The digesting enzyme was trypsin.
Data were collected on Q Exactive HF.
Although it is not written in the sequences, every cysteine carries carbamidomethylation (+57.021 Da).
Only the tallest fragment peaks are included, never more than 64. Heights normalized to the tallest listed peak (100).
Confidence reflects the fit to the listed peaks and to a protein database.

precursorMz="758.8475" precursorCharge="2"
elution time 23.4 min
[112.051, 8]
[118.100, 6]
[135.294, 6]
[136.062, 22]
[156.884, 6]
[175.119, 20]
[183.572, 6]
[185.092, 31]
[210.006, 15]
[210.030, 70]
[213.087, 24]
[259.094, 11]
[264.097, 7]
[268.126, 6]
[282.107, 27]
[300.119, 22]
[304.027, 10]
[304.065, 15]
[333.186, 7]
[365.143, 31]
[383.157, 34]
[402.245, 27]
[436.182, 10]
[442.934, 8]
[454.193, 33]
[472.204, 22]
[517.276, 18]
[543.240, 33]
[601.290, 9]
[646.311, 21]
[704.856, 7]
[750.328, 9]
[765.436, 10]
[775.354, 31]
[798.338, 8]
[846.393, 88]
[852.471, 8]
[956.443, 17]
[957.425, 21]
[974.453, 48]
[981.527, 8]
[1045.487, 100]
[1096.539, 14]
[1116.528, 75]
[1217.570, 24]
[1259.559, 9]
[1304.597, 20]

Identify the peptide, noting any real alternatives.
DPSTAAQAEEDVQR
Posterior probability: 0.99
Not ruled out: nothing close

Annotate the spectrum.
y1: 175.119
a2: 185.092
b2: 213.087
internal EE: 259.094
b3-H2O: 282.107
b3: 300.119
b4-H2O: 383.157
y3: 402.245
b5-H2O: 454.193
b5: 472.204
y4: 517.276
b6: 543.240
y5: 646.311
p-NH3(2+): 750.328
y6: 775.354
y7: 846.393
y8-H2O: 956.443
y8-NH3: 957.425
y8: 974.453
y9: 1045.487
y10: 1116.528
y11: 1217.570
y12: 1304.597

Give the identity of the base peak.
The peak at m/z 1045.487 belongs to y9, i.e. the last 9 residues (AQAEEDVQR), charge 1+.

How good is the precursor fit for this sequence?
We calculate m/z 758.8473, so the error is +0.2 ppm.

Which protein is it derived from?
Lysine decarboxylase family protein (TGME49_236570, S8G4S4), residues 120 to 133.